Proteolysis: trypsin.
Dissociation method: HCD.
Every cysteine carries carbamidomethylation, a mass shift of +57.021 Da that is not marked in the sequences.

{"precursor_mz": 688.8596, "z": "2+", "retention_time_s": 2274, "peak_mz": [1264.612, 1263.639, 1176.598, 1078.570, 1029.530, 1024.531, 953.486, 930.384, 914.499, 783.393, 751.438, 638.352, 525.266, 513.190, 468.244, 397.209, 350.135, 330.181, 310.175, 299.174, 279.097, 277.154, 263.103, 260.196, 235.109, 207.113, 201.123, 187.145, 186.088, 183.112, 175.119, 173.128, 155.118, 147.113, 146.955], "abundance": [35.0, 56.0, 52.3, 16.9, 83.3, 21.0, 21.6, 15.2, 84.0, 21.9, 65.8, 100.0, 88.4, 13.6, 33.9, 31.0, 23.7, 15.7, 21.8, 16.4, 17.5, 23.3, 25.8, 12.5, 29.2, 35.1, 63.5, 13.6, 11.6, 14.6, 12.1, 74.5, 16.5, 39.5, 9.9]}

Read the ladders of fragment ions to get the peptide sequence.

Precursor m/z 688.8596 at 2+ works out to 1375.705 Da neutral mass.

Beginning at water plus a proton (19.018), read the y ions from the C-terminus:
y1 147.113: +128.095 = K
y2 310.175: +163.062 = Y
y3 397.209: +87.034 = S
y4 468.244: +71.035 = A
y5 525.266: +57.022 = G
y6 638.352: +113.086 = L/I
y7 751.438: +113.086 = L/I
y8 914.499: +163.061 = Y
y9 1029.530: +115.031 = D
y10 1176.598: +147.068 = F
y11 1263.639: +87.041 = S
Delta (MH+ - last y): 113.07 = L/I

Peptide matched to the spectrum: LSFDYLLGASYK, computed mass 1375.702 Da. The masses do not tell L from I, so that choice is not read from the ladders.

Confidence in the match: confident, 99%
Ion assignments:
147.113,y1
173.128,a2
183.112,b2-H2O
201.123,b2
207.113,int SF-CO
235.109,int SF
263.103,int FD
277.154,int YL
279.097,int DY
310.175,y2
330.181,b3-H2O
350.135,int SFD
397.209,y3
468.244,y4
525.266,y5
638.352,y6
751.438,y7
914.499,y8
1029.530,y9
1176.598,y10
1263.639,y11